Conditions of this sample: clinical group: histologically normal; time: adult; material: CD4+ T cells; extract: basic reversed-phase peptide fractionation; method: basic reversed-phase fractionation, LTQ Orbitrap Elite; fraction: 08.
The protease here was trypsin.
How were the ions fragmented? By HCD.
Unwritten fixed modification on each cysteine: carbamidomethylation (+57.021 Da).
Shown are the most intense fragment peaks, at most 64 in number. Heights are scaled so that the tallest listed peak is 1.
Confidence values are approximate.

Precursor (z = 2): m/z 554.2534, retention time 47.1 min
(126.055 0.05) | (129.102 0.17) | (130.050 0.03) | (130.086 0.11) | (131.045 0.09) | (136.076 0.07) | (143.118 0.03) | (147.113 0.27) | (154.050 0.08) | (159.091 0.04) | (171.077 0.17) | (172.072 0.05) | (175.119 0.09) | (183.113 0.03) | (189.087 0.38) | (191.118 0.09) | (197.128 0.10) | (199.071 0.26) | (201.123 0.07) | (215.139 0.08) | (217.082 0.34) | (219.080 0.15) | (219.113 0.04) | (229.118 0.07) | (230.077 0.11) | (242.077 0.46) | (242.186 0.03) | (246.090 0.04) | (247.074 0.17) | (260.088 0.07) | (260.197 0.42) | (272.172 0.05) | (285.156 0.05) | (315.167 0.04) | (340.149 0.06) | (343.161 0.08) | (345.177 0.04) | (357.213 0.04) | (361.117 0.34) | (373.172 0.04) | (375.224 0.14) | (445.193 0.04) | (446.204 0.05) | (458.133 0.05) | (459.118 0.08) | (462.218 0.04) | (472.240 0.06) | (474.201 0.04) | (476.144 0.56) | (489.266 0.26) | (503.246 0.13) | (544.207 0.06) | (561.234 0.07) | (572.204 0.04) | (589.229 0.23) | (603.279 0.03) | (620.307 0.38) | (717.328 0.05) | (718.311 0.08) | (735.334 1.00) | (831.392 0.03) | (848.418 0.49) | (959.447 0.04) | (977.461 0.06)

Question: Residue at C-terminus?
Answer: Lysine, i.e. K.

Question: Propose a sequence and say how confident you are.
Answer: (carb)-SEIDMNDIK
Match probability: 99%

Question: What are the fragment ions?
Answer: 147.113 y1 | 260.197 y2 | 375.224 y3 | 489.266 y4 | 620.307 y5 | 735.334 y6 | 848.418 y7 | 977.461 y8 | 131.045 b1 | 260.088 b2 | 373.172 b3 | 129.102 y1-H2O | 130.086 y1-NH3 | 242.186 y2-H2O | 357.213 y3-H2O | 472.240 y4-NH3 | 603.279 y5-NH3 | 717.328 y6-H2O | 718.311 y6-NH3 | 831.392 y7-NH3 | 959.447 y8-H2O | 242.077 b2-H2O | 345.177 a3 | 201.123 internal-ID-CO | 219.080 internal-DM-CO | 229.118 internal-ID | 230.077 internal-ND | 246.090 internal-MN | 247.074 internal-DM | 343.161 internal-NDI | 361.117 internal-DMN | 474.201 internal-IDMN | 476.144 internal-DMND

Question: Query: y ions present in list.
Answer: y1, y2, y3, y4, y5, y6, y7 and y8.

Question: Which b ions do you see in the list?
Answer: b1, b2 and b3.

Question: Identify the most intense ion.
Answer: Peak m/z 735.334 -> y6: the last 6 residues (DMNDIK), charge 1+.